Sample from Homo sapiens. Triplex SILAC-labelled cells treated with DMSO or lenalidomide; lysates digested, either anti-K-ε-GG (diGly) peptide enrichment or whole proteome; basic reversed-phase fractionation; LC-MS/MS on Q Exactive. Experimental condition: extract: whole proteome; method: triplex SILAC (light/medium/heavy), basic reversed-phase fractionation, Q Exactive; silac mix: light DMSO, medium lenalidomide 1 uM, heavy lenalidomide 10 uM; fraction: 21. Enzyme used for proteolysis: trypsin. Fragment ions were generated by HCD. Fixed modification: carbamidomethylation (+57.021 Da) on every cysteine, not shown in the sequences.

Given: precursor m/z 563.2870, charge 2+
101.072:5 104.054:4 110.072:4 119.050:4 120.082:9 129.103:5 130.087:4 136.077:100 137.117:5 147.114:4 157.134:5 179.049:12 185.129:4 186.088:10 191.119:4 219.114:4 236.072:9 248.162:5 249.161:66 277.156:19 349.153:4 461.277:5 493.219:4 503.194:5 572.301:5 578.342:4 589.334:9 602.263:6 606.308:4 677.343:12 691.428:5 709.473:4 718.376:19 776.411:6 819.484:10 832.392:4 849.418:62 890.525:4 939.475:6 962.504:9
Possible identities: {"YLMEQNVTK": "99%"}
Formula: C49H80N12O16S
Intensity explained: 70%
Cleavages seen: 7 of 8
Source protein: Histone-lysine N-methyltransferase SETD5 (SETD5, Q9C0A6)
Position in protein: 838-846
Organism: Homo sapiens
Precursor neutral mass: 1124.559 Da
Peak labels:
101.072 5 imm Q
104.054 4 imm M
110.072 4 ?
119.050 4 ?
120.082 9 ?
129.103 5 y1-H2O+
130.087 4 y1-NH3+
136.077 100 imm Y
137.117 5 ?
147.114 4 y1+
157.134 5 ?
179.049 12 ?
185.129 4 ?
186.088 10 ?
191.119 4 ?
219.114 4 ?
236.072 9 ?
248.162 5 y2+
249.161 66 a2+
277.156 19 b2+
349.153 4 ?
461.277 5 y4+
493.219 4 ?
503.194 5 internal MEQN
572.301 5 y5-NH3+
578.342 4 ?
589.334 9 y5+
602.263 6 ?
606.308 4 ?
677.343 12 ?
691.428 5 ?
709.473 4 ?
718.376 19 y6+
776.411 6 ?
819.484 10 ?
832.392 4 y7-NH3+
849.418 62 y7+
890.525 4 ?
939.475 6 ?
962.504 9 y8+